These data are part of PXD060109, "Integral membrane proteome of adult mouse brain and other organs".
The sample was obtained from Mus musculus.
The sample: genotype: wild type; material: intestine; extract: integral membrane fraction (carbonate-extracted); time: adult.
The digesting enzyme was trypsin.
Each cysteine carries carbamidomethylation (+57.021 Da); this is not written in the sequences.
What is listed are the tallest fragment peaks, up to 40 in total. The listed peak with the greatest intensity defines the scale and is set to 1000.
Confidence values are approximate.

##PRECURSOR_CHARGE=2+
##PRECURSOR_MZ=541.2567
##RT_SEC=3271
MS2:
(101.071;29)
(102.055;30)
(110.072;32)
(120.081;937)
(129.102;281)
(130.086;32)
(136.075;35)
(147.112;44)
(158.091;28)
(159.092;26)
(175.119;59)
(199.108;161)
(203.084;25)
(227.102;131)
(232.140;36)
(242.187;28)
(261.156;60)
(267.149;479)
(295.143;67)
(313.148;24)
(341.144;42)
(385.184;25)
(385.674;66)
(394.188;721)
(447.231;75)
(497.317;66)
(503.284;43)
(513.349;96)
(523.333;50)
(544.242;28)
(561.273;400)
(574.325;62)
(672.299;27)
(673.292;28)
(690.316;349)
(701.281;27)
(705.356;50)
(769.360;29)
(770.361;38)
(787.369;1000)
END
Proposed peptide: FFPENSQGR
Chance of being right: 99%
Chemical formula: C48H68N14O15; Mass error: -0.0 ppm; Explained intensity: 82%; Bond coverage: 6 of 8; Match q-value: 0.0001; Observed mass: 1080.499 Da
Marked peaks:
  101.071 imm. Q
  102.055 imm. E
  120.081 imm. F
  158.091 y1-NH3
  175.119 y1
  199.108 PE-CO internal
  227.102 PE internal
  232.140 y2
  267.149 a2
  295.143 b2
  341.144 PEN internal
  385.184 y7-H2O++
  385.674 y7-NH3++
  394.188 y7++
  447.231 y4
  544.242 y5-NH3
  561.273 y5
  672.299 y6-H2O
  673.292 y6-NH3
  690.316 y6
  769.360 y7-H2O
  787.369 y7